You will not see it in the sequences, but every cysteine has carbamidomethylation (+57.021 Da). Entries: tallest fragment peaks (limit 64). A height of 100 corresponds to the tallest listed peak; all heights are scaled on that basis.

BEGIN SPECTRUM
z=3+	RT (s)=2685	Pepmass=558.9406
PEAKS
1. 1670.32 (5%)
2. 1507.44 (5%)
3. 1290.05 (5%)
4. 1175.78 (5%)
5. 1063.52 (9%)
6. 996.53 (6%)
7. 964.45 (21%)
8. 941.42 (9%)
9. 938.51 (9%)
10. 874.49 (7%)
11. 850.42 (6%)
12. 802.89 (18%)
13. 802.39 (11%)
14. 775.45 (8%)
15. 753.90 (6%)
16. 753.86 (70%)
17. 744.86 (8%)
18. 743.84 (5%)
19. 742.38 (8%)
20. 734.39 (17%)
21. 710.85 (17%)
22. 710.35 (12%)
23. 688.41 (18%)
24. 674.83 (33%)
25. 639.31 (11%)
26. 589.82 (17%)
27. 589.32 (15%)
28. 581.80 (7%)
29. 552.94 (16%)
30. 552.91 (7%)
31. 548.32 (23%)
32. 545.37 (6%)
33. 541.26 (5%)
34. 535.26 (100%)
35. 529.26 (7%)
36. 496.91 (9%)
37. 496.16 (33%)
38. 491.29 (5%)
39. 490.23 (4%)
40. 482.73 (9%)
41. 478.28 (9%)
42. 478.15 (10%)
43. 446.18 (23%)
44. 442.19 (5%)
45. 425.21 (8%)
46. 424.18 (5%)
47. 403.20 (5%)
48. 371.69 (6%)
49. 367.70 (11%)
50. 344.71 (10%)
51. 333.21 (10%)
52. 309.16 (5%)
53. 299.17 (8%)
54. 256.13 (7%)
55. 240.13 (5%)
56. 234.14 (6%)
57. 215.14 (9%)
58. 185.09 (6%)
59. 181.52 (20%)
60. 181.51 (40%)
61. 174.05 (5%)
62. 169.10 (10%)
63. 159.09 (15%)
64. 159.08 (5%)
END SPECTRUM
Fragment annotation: 491.29 y4, 548.32 y5 +G, 734.39 y6 +W, 367.70 y6++, 425.21 y7++ +D, 964.45 y8 +D, 482.73 y8++, 1063.52 y9 +V, 581.80 y10++ +V, 639.31 y11++ +D, 674.83 y12++ +A, 710.35 y13++ +A, 753.86 y14++ +S, 802.39 y15++ +P, 535.26 y15+++, 169.10 b2 +AP, 256.13 b3 +S, 941.42 b10, 744.86 y14-H2O++, 309.16 b4-H2O, 552.94 precursor-H2O+++, 442.19 internal PSAAD, 541.26 internal PSAADV, 159.09 imm(W), 710.85 y13++ 13C, 802.89 y15++ 13C
Shortlist:
1. APSAADVVDDWGSTRK (prob. 0.99)
PTMs: none | Elemental formula: C71H111N21O26 | Theoretical neutral mass: 1673.8009 Da | Precursor mass error: -0.6 ppm | Bonds covered: 12 of 15 | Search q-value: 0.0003 | Protein: Uncharacterized protein (CHLRE_16g688050v5, A0A2K3CUK8) | Location: 183-198 | Order taken from the database: S13-K16

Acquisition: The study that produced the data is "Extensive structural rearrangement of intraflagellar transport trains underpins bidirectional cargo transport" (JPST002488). Taxonomy: Chlamydomonas reinhardtii. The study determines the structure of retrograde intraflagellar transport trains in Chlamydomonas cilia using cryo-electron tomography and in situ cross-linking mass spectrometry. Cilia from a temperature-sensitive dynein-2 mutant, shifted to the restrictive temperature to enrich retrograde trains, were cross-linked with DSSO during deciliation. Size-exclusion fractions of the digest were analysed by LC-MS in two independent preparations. The sample: strain: CC-4422 (dhc1b-3, mt+); genotype: dhc1b-3 temperature-sensitive dynein-2 heavy chain mutant; material: cilia; treatment: 34 °C for 10 hours, in situ DSSO cross-linking; medium: Tris-acetate-phosphate (TAP); extract: DSSO cross-linked peptides, size exclusion chromatography fraction; fraction: SEC B12. The protease used was trypsin. Acquired on Orbitrap Eclipse.